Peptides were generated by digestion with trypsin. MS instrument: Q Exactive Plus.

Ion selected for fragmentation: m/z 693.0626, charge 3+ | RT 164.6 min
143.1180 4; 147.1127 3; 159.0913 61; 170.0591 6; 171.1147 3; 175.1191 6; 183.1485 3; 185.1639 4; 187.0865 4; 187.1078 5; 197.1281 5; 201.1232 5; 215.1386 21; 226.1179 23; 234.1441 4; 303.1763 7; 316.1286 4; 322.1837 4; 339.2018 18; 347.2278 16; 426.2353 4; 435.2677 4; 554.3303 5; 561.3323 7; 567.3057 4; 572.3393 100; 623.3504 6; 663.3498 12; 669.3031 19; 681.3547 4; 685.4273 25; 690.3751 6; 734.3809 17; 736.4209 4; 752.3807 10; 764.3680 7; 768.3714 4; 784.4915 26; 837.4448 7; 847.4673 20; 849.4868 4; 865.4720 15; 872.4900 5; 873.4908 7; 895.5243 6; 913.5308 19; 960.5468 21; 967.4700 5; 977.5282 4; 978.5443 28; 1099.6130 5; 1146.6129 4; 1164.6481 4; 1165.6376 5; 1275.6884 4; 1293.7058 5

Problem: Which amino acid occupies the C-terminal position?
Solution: K (lysine).

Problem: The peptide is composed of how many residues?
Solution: Length: 18 residues.

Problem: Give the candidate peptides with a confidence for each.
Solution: {"ELSTLHALLWEVLPQLSK": "99%"}

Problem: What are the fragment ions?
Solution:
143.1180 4 [?]; 147.1127 3 [y_1]; 159.0913 61 [imm W]; 170.0591 6 [?]; 171.1147 3 [?]; 175.1191 6 [?]; 183.1485 3 [?]; 185.1639 4 [?]; 187.0865 4 [?]; 187.1078 5 [?]; 197.1281 5 [?]; 201.1232 5 [int(LS)]; 215.1386 21 [a_2]; 226.1179 23 [int(PQ)]; 234.1441 4 [y_2]; 303.1763 7 [?]; 316.1286 4 [int(WE)]; 322.1837 4 [?]; 339.2018 18 [int(LPQ)]; 347.2278 16 [y_3]; 426.2353 4 [int(PQLS)]; 435.2677 4 [int(LHAL)]; 554.3303 5 [y_5-H2O]; 561.3323 7 [?]; 567.3057 4 [?]; 572.3393 100 [y_5]; 623.3504 6 [?]; 663.3498 12 [b_6-H2O]; 669.3031 19 [?]; 681.3547 4 [b_6]; 685.4273 25 [y_6]; 690.3751 6 [?]; 734.3809 17 [b_7-H2O]; 736.4209 4 [?]; 752.3807 10 [?]; 764.3680 7 [?]; 768.3714 4 [?]; 784.4915 26 [y_7]; 837.4448 7 [?]; 847.4673 20 [b_8-H2O]; 849.4868 4 [?]; 865.4720 15 [b_8]; 872.4900 5 [?]; 873.4908 7 [?]; 895.5243 6 [y_8-H2O]; 913.5308 19 [y_8]; 960.5468 21 [b_9-H2O]; 967.4700 5 [?]; 977.5282 4 [?]; 978.5443 28 [?]; 1099.6130 5 [y_9]; 1146.6129 4 [b_10-H2O]; 1164.6481 4 [b_10]; 1165.6376 5 [?]; 1275.6884 4 [?]; 1293.7058 5 [?]

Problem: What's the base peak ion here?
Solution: Assignment for m/z 572.3393: y_5, i.e. the last 5 residues (PQLSK), charge 1+.

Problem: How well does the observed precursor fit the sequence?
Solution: Since the calculated m/z is 693.0613, the error works out to +1.9 ppm.

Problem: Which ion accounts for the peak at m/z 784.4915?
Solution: m/z 784.4915 is assigned as y_7, that is, the last 7 residues (VLPQLSK), charge 1+.